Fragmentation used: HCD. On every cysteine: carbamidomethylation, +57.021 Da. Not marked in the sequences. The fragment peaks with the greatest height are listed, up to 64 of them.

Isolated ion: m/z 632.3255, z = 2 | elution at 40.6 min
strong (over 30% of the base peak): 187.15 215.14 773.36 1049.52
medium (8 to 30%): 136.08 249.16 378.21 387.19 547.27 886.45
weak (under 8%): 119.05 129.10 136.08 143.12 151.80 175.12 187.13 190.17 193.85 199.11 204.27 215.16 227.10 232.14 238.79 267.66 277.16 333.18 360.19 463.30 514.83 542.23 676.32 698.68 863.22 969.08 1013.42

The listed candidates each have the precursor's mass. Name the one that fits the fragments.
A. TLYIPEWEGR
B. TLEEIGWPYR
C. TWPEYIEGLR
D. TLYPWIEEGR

The answer is A, TLYIPEWEGR. The matched b and y ions number 10 for A, 3 for B, 1 for C and 6 for D.

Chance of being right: 0.99
Peak identities: y1 at 175.12 | y2 at 232.14 | y4 at 547.27 | y5 at 676.32 | y6 at 773.36 | y6^2+ at 387.19 | y7 at 886.45 | y8 at 1049.52 | b2 at 215.14 | b3 at 378.21 | b3-18 at 360.19 | a2 at 187.15 | int. PE-28 at 199.11 | int. PE at 227.10 | int. LY-28 at 249.16 | int. LY at 277.16 | int. PEWE at 542.23 | immonium Y at 136.08